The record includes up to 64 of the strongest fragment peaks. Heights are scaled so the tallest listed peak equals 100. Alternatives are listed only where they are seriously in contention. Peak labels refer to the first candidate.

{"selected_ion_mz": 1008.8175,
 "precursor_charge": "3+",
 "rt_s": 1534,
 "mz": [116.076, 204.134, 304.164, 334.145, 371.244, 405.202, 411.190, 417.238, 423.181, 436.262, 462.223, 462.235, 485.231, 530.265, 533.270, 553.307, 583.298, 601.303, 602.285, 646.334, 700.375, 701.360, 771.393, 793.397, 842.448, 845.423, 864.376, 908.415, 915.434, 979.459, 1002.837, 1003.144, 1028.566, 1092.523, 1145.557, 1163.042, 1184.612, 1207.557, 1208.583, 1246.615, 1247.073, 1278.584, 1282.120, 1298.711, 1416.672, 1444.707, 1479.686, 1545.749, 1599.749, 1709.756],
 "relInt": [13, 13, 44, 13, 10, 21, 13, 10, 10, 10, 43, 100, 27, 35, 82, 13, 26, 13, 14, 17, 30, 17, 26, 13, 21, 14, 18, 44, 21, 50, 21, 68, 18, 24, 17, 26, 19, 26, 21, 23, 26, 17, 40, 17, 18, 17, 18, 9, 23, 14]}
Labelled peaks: y(2) (304.164) | b(3) (334.145) | y(3) (405.202) | y(4) (462.235) | b(5) (530.265) | y(5) (533.270) | b(6)-18 (583.298) | b(6) (601.303) | b(7) (700.375) | b(8) (771.393) | y(7) (793.397) | b(9) (842.448) | y(17)^2 (864.376) | y(8) (908.415) | y(9) (979.459) | precursor-17^3 (1003.144) | y(10) (1092.523) | y(23)^2 (1163.042) | b(12) (1184.612) | y(11) (1207.557) | y(12) (1278.584) | b(14) (1444.707) | y(15) (1479.686) | b(15) (1545.749) | y(17)-18 (1709.756)
Possible peptides:
#1 FDAPVAVAADNLIM[Oxidation]TGGSADLADM[Oxidation]IAGTER (99%)
Molecular formula: C127H206N34O47S2 | Monoisotopic mass: 3023.4216 Da | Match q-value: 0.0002 | Observed mass: 3023.431 Da | Order not shown by the fragments: F1-A3, P4-V5, D10-L12, G16-S18, M24-I25, E29-R30

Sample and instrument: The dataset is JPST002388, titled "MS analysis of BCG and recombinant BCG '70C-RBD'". Sample conditions: organism: Mycobacterium bovis BCG; medium: Sauton medium; extract: SDS-PAGE gel band, in-gel trypsin digest. The peptides come from proteins digested with trypsin. Measured on TripleTOF 5600.